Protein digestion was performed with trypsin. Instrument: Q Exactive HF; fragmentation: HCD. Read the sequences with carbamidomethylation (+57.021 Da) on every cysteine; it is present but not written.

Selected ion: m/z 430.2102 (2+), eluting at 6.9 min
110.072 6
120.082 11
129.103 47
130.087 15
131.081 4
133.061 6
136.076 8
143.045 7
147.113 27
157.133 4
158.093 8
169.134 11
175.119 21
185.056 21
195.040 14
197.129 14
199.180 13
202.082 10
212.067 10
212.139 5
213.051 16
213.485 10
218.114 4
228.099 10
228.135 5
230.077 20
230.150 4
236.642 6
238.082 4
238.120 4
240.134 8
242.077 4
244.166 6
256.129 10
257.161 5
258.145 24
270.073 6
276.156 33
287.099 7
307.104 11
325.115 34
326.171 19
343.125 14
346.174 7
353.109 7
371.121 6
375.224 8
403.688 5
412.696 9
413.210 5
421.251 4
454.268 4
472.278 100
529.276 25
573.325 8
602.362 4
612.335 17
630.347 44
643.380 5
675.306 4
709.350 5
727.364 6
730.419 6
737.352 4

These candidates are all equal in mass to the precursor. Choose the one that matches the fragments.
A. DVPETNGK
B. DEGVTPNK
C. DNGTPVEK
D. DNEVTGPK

The answer is C, DNGTPVEK. Match counts for b and y ions: 1 for A, 1 for B, 9 for C and 4 for D.

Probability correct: 99%
Annotated peaks: {"y1-H2O+": 129.103, "y1-NH3+": 130.087, "y1+": 147.113, "int. PV-CO": 169.134, "int. PV": 197.129, "a2+": 202.082, "b2-H2O+": 212.067, "b2-NH3+": 213.051, "b2+": 230.077, "y4++": 236.642, "int. GTP-H2O": 238.120, "int. GTP": 256.129, "y2-H2O+": 258.145, "b3-NH3+": 270.073, "y2+": 276.156, "b3+": 287.099, "int. PVE": 326.171, "b4-NH3+": 371.121, "y3+": 375.224, "y4-H2O+": 454.268, "y4+": 472.278, "y5+": 573.325, "y6-H2O+": 612.335, "y6+": 630.347, "y7-NH3+": 727.364}